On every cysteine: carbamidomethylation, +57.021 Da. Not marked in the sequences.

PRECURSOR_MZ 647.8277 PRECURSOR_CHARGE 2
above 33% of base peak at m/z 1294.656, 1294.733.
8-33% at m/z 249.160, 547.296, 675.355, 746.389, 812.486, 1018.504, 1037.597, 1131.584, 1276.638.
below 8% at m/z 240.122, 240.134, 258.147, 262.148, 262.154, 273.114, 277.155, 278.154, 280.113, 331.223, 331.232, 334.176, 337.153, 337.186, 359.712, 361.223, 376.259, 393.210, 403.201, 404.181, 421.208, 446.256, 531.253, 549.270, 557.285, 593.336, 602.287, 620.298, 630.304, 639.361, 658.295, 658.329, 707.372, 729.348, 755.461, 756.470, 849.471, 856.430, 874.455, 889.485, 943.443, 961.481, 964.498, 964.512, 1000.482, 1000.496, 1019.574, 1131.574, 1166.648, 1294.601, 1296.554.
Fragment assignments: 262.148 y2; 361.223 y3; 547.296 y4; 675.355 y5; 746.389 y6; 874.455 y7; 961.481 y8; 1018.504 y9; 1131.584 y10; 277.155 b2; 334.176 b3; 421.208 b4; 549.270 b5; 620.298 b6; 658.329 y5-NH3; 856.430 y7-H2O; 1000.496 y9-H2O; 557.285 y10-H2O^2+; 403.201 b4-H2O; 531.253 b5-H2O; 602.287 b6-H2O; 249.160 a2; 393.210 a4; 1294.656 p
Peptide matches:
1. YLGSQAQWVSR 99%
Monoisotopic mass: 1293.6466 Da
Precursor mass error: -4.4 ppm
Intensity explained: 46%
Bond coverage: 9 of 10
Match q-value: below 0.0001
Precursor neutral mass: 1293.641 Da
Another precursor seems to contribute: KEPQGPLVDAIK, 2+, precursor 647.87. Ions: 331.232 y3; 446.256 y4; 755.461 y7; 812.486 y8; 964.512 b9; 1037.597 y10

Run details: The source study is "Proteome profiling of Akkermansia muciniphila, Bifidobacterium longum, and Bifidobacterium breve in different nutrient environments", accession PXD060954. The sample was obtained from Akkermansia muciniphila ATCC BAA-835. Cell pellets lysed in 8 M urea, reduced, FASP alkylation and trypsin digestion, C18 ZipTip desalting; nanoElute C18 (25 cm Aurora) separation on a timsTOF Pro in positive DDA-PASEF mode; spectral counting (NSAF) quantification. Sample details: strain: ATCC BAA-835; treatment: monoculture; medium: BHI base medium; material: cell pellet; time: 24 h. Proteins were proteolysed with trypsin. The mass spectrometer was timsTOF Pro.